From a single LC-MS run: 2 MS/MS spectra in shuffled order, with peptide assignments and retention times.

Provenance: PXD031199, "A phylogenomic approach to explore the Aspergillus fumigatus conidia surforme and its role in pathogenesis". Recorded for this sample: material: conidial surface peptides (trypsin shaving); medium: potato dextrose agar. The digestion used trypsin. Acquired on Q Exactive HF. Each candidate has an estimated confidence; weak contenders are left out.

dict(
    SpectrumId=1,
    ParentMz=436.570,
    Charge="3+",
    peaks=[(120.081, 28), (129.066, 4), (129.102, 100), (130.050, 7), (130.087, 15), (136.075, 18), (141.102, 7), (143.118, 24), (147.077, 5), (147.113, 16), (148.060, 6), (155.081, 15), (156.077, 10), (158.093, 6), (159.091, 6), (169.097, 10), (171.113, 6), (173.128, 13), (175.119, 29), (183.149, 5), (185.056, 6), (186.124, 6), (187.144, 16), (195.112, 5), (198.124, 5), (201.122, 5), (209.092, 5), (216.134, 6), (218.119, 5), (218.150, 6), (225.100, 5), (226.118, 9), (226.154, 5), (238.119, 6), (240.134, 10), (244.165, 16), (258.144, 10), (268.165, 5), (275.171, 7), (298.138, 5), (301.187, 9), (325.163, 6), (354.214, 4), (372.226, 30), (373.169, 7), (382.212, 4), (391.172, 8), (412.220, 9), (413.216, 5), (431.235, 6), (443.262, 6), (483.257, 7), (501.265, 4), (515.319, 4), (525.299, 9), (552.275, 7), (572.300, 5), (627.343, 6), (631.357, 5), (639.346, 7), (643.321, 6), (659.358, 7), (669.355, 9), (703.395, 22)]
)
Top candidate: KEPGLNPAEPGAK (confident)
Peak labels:
  147.113 y1
  218.150 y2
  275.171 y3
  372.226 y4
  501.265 y5
  572.300 y6
  669.355 y7
  258.144 b2
  412.220 b4
  525.299 b5
  639.346 b6
  129.102 y1-H2O
  130.087 y1-NH3
  201.122 y2-NH3
  354.214 y4-H2O
  483.257 y5-H2O
  240.134 b2-H2O
  169.097 b3-H2O++
  226.118 int(PGA)
  268.165 int(PGL)
  298.138 int(PAE)
Recorded at 26.3 min

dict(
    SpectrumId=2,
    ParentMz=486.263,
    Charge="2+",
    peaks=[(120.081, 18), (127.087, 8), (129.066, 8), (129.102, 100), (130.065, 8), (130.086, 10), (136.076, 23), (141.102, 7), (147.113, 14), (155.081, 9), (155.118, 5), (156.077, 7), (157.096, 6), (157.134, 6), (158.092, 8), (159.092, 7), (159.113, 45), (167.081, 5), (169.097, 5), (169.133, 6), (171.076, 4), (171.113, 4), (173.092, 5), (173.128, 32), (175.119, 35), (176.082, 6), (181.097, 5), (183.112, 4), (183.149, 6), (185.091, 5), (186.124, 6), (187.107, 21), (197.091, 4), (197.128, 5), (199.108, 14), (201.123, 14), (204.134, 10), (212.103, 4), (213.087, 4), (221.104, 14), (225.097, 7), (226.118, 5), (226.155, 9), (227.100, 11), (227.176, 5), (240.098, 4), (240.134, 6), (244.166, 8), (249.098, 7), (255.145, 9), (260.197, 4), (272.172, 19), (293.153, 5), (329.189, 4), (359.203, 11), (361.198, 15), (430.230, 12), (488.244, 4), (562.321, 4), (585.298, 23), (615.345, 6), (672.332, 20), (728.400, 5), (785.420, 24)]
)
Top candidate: SVLSPESPR (confident)
Peak labels:
  175.119 y1
  272.172 y2
  359.203 y3
  488.244 y4
  585.298 y5
  293.153 y5++
  672.332 y6
  785.420 y7
  187.107 b2
  158.092 y1-NH3
  255.145 y2-NH3
  169.097 b2-H2O
  159.113 a2
Recorded at 30.4 min